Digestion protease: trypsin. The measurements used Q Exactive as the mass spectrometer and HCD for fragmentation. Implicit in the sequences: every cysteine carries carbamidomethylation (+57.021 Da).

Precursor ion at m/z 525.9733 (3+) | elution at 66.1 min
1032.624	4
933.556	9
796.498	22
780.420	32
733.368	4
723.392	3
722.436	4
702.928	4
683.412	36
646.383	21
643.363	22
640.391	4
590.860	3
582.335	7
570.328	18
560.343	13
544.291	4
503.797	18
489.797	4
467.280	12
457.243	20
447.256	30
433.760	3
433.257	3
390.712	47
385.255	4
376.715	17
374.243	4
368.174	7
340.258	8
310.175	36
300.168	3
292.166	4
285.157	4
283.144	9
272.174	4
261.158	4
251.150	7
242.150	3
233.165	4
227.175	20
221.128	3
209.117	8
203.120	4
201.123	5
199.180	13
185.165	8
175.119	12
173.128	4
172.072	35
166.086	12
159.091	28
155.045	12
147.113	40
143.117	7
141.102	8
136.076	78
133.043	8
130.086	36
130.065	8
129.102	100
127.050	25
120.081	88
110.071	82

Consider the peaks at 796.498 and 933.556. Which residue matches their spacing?
Measured gap 137.058 versus residue mass 137.059: a match to histidine (H).

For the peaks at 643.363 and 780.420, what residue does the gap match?
The residue mass of histidine (H) is 137.059, which matches the gap of 137.057.

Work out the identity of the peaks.
- 147.113: y(1)
- 310.175: y(2)
- 457.243: y(3)
- 570.328: y(4)
- 683.412: y(5)
- 796.498: y(6)
- 933.556: y(7)
- 467.280: y(7)^2
- 1032.624: y(8)
- 582.335: y(9)^2
- 646.383: y(10)^2
- 702.928: y(11)^2
- 172.072: b(2)
- 285.157: b(3)
- 544.291: b(5)
- 643.363: b(6)
- 780.420: b(7)
- 390.712: b(7)^2
- 447.256: b(8)^2
- 503.797: b(9)^2
- 560.343: b(10)^2
- 129.102: y(1)-H2O
- 130.086: y(1)-NH3
- 292.166: y(2)-H2O
- 155.045: b(2)-NH3
- 199.180: internal IL-CO
- 227.175: internal IL
- 233.165: internal LF-CO
- 251.150: internal HI
- 261.158: internal LF
- 340.258: internal ILL
- 368.174: internal MVH
- 374.243: internal LLF
- 110.071: imm H
- 120.081: imm F
- 136.076: imm Y

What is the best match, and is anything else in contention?
GNLKMVHILLFYK [99%]